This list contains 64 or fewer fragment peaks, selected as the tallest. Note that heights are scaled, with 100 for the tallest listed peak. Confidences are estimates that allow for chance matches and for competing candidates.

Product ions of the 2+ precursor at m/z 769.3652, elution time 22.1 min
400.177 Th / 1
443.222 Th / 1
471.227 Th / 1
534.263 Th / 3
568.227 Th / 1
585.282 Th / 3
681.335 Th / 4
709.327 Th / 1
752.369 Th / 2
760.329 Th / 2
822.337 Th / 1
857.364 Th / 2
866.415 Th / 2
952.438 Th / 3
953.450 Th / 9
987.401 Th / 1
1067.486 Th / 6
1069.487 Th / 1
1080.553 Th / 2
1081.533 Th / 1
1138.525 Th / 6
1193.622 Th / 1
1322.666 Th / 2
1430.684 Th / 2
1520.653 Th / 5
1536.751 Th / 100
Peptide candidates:
#1 GNDLANSNAFGMAQK (prob. 0.90)
Calculated monoisotopic mass: 1536.6991 Da | Precursor error: +10.9 ppm | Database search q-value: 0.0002 | Organism: Periconia digitata | Precursor neutral mass: 1536.716 Da | Order taken from the database: G1-L4, G11-K15
Labelled peaks:
m/z 400.18: b4
m/z 443.22: a5
m/z 471.23: b5
m/z 534.26: y5
m/z 568.23: b6-NH3
m/z 681.34: y6
m/z 752.37: y7
m/z 857.36: b9
m/z 866.42: y8
m/z 953.45: y9
m/z 987.40: b10-NH3
m/z 1067.49: y10
m/z 1138.53: y11

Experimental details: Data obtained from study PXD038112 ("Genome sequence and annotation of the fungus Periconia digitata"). Sample origin: Periconia digitata. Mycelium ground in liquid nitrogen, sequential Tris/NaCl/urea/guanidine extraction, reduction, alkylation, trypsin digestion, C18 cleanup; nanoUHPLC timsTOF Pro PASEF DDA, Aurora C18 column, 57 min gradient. Proteins were proteolysed with trypsin. Instrument of acquisition: timsTOF Pro.